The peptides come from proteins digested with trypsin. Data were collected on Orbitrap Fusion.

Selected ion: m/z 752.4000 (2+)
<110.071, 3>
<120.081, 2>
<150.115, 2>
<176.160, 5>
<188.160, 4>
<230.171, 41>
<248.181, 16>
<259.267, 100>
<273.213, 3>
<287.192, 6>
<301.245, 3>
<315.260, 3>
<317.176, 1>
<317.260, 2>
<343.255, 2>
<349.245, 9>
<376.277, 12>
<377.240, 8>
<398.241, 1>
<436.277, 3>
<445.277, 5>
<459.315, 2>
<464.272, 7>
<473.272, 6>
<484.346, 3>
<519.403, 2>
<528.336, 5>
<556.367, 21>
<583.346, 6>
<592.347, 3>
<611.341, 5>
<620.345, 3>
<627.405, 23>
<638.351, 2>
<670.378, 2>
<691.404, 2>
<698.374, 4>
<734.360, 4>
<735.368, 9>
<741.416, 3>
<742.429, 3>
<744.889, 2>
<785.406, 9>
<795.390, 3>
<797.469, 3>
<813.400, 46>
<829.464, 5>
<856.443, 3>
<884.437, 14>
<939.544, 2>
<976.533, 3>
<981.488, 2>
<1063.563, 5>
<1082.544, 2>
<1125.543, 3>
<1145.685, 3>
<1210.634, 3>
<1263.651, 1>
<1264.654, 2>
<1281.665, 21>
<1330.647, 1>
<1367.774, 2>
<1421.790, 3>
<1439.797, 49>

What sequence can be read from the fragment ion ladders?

The precursor has m/z 752.4000 and charge 2+, which gives a neutral mass of 1502.785 Da.

With a proton (1.007) as the starting point, the b ladder from the N-terminus reads:
b1 377.240: +376.233 = F with the terminal +229.16
b2 464.272: +87.032 = S
b3 611.341: +147.069 = F
b4 698.374: +87.033 = S
b5 813.400: +115.026 = D
b6 884.437: +71.037 = A
b7 981.488: +97.051 = P
From the end of the b ladder to the whole peptide (MH+, less water): 504.29 = a gap, perhaps K(+229.16) + M(+15.99)

The steps fix [TMT6plex]-FSFSDAP<504.29>, where a mass stands for residues that they leave open.

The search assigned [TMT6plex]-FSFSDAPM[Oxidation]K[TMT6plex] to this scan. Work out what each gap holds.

- M[Oxidation]K[TMT6plex]: calculated 504.293, observed 504.29
Its calculated mass is 1502.784 Da, and the precursor gives 1502.785.

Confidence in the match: 99%
Peak identities: 120.081 (immonium F) | 230.171 (tag ion) | 349.245 (a_1+) | 376.277 (y_1+) | 377.240 (b_1+) | 436.277 (a_2+) | 459.315 (y_2-CH4SO+) | 464.272 (b_2+) | 556.367 (y_3-CH4SO+) | 583.346 (a_3+) | 611.341 (b_3+) | 627.405 (y_4-CH4SO+) | 670.378 (a_4+) | 691.404 (y_4+) | 698.374 (b_4+) | 742.429 (y_5-CH4SO+) | 785.406 (a_5+) | 795.390 (b_5-H2O+) | 813.400 (b_5+) | 829.464 (y_6-CH4SO+) | 856.443 (a_6+) | 884.437 (b_6+) | 976.533 (y_7-CH4SO+) | 981.488 (b_7+) | 1063.563 (y_8-CH4SO+)